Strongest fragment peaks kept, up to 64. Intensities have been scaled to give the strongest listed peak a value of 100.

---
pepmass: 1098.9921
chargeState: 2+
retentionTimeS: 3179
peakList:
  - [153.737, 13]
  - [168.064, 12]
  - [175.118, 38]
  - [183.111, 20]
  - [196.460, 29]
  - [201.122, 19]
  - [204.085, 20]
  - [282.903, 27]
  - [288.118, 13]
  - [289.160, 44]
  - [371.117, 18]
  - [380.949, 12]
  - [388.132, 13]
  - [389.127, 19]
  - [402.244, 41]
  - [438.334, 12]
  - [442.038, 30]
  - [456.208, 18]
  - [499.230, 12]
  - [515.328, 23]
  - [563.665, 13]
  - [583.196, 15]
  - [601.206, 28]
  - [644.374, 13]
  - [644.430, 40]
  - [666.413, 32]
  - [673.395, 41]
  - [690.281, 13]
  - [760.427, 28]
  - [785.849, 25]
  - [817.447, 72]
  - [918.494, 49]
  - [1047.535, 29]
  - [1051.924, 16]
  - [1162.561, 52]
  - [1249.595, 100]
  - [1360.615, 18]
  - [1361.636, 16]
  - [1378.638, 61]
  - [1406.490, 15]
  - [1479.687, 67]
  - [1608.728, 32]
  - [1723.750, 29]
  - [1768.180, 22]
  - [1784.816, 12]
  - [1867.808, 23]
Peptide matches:
* VTEGSDETESDETGSGTLLNR | firm
Modifications: none | Formula: C86H141N25O42 | Monoisotopic mass: 2195.9666 Da | Explained intensity: 65% | Bond coverage: 17 of 20 | Precursor neutral mass: 2195.970 Da | Stretches of unproven order: V1-T2, G4-S5, G16-T17
Identified fragments:
| m/z | ion |
|---|---|
| 175.118 | y1 |
| 183.111 | b2-H2O |
| 201.122 | b2 |
| 288.118 | internal-TEG |
| 289.160 | y2 |
| 389.127 | internal-EGSD |
| 402.244 | y3 |
| 456.208 | b5-H2O |
| 515.328 | y4 |
| 673.395 | y6 |
| 760.427 | y7 |
| 817.447 | y8 |
| 918.494 | y9 |
| 1047.535 | y10 |
| 1162.561 | y11 |
| 1249.595 | y12 |
| 1360.615 | y13-H2O |
| 1378.638 | y13 |
| 1479.687 | y14 |
| 1608.728 | y15 |
| 1723.750 | y16 |
| 1867.808 | y18 |

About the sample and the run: Organism of origin: Sparus aurata. Conditions of this sample: material: skin mucus; treatment: hypoxia. Digestion: trypsin. Run on Q Exactive.